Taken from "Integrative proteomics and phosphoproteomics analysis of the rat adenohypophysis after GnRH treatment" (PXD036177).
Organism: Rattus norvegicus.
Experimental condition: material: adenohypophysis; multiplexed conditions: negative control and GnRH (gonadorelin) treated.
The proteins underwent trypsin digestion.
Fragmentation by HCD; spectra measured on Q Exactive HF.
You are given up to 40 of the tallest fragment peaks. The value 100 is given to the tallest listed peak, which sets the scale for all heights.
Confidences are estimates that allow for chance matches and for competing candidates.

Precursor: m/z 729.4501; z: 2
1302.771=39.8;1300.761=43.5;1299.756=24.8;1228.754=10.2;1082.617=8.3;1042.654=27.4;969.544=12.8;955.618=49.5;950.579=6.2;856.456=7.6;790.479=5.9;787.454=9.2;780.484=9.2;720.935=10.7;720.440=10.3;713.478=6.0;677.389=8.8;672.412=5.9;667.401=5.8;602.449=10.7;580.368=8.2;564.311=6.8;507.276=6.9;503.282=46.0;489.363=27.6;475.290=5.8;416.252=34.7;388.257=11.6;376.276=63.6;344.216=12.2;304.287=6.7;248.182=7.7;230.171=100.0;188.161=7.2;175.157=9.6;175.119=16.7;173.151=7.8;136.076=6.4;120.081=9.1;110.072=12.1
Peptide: [TMT6plex]-WSPQQLLK[TMT6plex], probability 99%
PTMs: a TMT 6/10/11-plex tag on the N-terminus and a TMT 6/10/11-plex tag on K8
Chemical formula: C63[13C]8H114N14[15N]2O16
Error: +3.3 ppm
Explained intensity: 60%
Bond coverage: 5 of 7
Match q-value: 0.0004
Organism: Rattus norvegicus
Order not shown by the fragments: P3-Q5
What each peak is: cleaved tag = 230.171; y1 = 376.276; a1 = 388.257; b1 = 416.252; a2 = 475.290; y2 = 489.363; b2 = 503.282; y3 = 602.449; y4-NH3 = 713.478; p-H2O++ = 720.440; p-NH3++ = 720.935; b5 = 856.456; y6 = 955.618; b6 = 969.544; y7 = 1042.654; b7 = 1082.617